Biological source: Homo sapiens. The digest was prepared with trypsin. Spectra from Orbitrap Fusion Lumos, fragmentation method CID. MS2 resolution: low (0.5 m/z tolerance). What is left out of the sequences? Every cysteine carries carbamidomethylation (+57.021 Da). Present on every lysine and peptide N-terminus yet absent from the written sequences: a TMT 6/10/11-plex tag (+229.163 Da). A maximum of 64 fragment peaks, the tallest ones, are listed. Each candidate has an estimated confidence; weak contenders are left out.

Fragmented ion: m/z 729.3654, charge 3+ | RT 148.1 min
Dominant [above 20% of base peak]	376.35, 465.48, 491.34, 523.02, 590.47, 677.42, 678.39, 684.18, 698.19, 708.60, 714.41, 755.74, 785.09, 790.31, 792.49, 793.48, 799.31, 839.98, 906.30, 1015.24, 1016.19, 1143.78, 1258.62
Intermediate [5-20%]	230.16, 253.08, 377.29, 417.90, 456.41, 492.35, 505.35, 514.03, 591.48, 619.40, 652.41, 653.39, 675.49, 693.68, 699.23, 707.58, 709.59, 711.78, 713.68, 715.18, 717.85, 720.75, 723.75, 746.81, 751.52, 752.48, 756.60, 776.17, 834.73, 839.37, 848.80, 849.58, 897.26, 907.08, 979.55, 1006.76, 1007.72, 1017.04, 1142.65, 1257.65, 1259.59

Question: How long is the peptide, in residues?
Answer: It has 15 residues.

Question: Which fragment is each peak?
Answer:
376.35: y1
377.29: y1 iso1
465.48: y6^2+
491.34: y2
492.35: y2 iso1
505.35: b3
523.02: y7^2+
590.47: y3
591.48: y3 iso1
652.41: b4
677.42: y4
678.39: y4 iso1
698.19: b10^2+
723.75: precursor-H2O^3+
751.52: b5
755.74: b11^2+
792.49: y5
793.48: y5 iso1
799.31: b12^2+
839.37: b13-H2O^2+
848.80: b13^2+
906.30: b14^2+
1142.65: b8
1257.65: b9

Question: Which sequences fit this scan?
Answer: GFAFVT(fo)FDDHDSVDK (probable)

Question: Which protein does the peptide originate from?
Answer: Heterogeneous nuclear ribonucleoprotein A1 (HNRNPA1, P09651), residues 147 to 161; it is shared, with other genes numbering 2.